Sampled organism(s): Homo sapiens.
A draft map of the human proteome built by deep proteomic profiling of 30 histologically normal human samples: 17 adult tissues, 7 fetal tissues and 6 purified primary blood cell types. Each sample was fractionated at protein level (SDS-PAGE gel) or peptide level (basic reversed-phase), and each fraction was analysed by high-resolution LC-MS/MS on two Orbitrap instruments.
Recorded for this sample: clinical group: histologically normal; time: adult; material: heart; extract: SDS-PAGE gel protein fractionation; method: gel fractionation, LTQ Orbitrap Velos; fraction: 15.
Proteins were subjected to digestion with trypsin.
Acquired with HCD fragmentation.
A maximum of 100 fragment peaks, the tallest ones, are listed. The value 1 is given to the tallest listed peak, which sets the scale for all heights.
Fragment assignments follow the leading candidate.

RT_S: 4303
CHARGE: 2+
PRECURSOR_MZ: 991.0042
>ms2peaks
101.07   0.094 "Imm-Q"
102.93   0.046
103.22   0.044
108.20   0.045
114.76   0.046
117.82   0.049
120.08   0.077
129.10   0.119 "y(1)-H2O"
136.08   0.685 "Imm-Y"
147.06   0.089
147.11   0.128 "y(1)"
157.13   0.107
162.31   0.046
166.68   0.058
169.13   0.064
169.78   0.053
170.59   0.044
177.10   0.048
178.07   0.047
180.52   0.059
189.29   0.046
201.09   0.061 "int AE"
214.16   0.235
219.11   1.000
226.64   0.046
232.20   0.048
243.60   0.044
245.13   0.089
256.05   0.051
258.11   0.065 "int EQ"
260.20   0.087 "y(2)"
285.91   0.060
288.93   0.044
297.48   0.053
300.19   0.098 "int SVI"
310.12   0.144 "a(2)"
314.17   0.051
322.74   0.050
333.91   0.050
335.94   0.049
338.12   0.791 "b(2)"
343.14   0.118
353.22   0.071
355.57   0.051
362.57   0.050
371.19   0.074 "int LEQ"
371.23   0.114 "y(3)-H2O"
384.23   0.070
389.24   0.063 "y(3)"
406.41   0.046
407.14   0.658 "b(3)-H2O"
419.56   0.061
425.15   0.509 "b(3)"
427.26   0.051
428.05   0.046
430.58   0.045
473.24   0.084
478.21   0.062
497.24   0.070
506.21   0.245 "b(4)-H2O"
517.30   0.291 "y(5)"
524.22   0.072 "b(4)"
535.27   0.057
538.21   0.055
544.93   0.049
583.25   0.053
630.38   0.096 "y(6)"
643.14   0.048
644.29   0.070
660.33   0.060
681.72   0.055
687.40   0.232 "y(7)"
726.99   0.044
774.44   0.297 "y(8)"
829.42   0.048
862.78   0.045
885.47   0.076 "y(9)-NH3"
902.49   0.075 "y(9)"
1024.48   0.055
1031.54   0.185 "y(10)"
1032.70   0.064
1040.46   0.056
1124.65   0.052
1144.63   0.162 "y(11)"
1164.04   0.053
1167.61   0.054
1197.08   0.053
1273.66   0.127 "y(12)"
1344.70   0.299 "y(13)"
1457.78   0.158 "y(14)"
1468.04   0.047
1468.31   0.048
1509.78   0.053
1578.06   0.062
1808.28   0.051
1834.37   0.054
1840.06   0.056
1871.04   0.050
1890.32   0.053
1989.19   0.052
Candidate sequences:
1. [+43.0058]-YMSVIAELEQSGLGAELK (0.99)
Monoisotopic mass: 1979.9874 Da
Explained intensity: 54%
Bond coverage: 15 of 17
Source protein: ATP synthase mitochondrial F1 complex assembly factor 1 (ATPAF1, Q5TC12)
Neutral mass: 1979.994 Da
Residues the ladder does not order: Y1-M2, G14-A15